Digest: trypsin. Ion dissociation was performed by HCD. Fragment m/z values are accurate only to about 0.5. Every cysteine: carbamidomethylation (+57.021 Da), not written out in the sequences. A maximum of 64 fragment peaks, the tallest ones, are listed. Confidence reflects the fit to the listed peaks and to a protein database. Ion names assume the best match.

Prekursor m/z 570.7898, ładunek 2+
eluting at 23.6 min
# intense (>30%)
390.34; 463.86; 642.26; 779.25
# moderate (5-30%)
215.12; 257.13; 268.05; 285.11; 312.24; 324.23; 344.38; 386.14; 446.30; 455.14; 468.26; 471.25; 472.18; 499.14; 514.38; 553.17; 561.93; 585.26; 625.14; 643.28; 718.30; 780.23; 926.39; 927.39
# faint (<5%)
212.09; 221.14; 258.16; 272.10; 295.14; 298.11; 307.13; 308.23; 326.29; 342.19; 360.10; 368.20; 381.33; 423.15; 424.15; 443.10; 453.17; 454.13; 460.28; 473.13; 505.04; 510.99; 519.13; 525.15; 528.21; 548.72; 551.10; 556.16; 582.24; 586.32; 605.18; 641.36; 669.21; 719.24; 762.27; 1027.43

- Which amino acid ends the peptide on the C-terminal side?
  Arginine, symbol R.

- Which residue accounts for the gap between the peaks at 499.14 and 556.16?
  The difference is 57.02, which corresponds to glycine (G), residue mass 57.02.

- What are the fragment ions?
  642.26 is y5, 390.34 is y6(2+), 779.25 is y6, 463.86 is y7(2+), 514.38 is y8(2+), 643.28 is y5 13C, 561.93 is parent-H2O(2+), 926.39 is y7, 472.18 is y3, 471.25 is a4, 585.26 is y4, 780.23 is y6 13C, 312.24 is y2, 215.12 is b2, 927.39 is y7 13C, 455.14 is y3-NH3, 499.14 is b4, 556.16 is b5, 473.13 is y3 13C, 762.27 is y6-NH3, 586.32 is y4 13C, 1027.43 is y8, 295.14 is y2-NH3, 528.21 is a5, 641.36 is a6

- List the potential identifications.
  1) LTFHGICHR (prob. 0.99)